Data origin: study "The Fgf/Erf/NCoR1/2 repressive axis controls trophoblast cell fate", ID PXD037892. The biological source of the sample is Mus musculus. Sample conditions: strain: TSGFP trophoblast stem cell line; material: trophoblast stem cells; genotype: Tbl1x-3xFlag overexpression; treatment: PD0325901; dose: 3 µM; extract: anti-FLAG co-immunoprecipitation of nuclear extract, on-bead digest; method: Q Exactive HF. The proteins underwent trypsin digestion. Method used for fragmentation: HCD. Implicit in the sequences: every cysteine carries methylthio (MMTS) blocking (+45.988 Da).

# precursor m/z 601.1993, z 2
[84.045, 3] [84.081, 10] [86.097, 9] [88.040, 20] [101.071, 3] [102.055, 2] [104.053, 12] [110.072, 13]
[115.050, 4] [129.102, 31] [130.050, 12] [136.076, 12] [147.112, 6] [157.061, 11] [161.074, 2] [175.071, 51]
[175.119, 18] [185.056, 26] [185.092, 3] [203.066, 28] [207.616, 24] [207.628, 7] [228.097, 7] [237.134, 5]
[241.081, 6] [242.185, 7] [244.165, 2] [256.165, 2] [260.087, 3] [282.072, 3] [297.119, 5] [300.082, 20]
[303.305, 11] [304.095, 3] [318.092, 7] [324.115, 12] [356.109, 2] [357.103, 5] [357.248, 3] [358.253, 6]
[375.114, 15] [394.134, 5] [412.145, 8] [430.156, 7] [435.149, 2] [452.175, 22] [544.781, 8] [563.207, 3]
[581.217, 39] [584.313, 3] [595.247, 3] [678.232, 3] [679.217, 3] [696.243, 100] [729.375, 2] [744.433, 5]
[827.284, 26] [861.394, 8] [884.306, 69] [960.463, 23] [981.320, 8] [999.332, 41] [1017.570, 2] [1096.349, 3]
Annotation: 696.243 = y5; 884.306 = y7; 175.071 = a2; 999.332 = y8; 581.217 = y4; 203.066 = b2; 185.056 = b2-H2O; 827.284 = y6; 452.175 = y3; 300.082 = b3-H2O; 88.040 = a1; 175.119 = y1; 375.114 = b4; 104.053 = Imm-M; 324.115 = y2; 981.320 = y8-H2O; 318.092 = b3; 357.103 = b4-H2O; 84.045 = Imm-E-H2O; 679.217 = y5-NH3; 563.207 = y4-H2O; 304.095 = internal DGM; 260.087 = internal SDG; 101.071 = Imm-Q; 678.232 = y5-H2O; 435.149 = y3-NH3; 102.055 = Imm-E
Putative peptide: DSDGMDEQCR
Est. probability: 99%
Molecular formula: C42H68N14O21S3; Monoisotopic mass: 1200.3846 Da; Intensity explained: 66%; Bonds covered: 8 of 9; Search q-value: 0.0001; Protein match: Transcriptional regulator ATRX (Atrx, Q61687); Residues: 211-220; Precursor neutral mass: 1200.384 Da; Residues the ladder does not order: D1-S2